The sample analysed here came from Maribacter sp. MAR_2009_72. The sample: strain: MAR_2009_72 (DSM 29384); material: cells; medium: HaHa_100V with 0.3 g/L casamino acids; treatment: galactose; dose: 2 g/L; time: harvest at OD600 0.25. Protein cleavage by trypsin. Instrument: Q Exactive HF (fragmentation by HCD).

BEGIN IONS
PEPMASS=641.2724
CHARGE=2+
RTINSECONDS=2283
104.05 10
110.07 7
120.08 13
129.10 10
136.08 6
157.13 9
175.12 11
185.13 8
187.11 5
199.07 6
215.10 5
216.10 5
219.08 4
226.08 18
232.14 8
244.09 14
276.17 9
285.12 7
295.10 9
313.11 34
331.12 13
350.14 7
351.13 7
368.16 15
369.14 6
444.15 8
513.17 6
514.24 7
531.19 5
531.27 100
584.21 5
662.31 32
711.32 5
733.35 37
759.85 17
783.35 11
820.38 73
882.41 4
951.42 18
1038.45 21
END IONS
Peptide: ENSMSAMPAMGR
Confidence: high
PTMs: none; Formula: C49H84N16O18S3; Theoretical neutral mass: 1280.5312 Da; Share of listed intensity explained: 69%; Precursor neutral mass: 1280.530 Da; Order not fixed by the main ion series: E1-N2, P8-M10
Fragment ions: {"y5": 531.27, "y8": 820.38, "y7": 733.35, "b3-H2O": 313.11, "y6": 662.31, "y10": 1038.45, "y9": 951.42, "b2-H2O": 226.08, "b2": 244.09, "b3": 331.12, "y1": 175.12, "imm M": 104.05, "b4-H2O": 444.15, "y2": 232.14, "y5-NH3": 514.24, "a2": 216.10, "internal-SM": 219.08}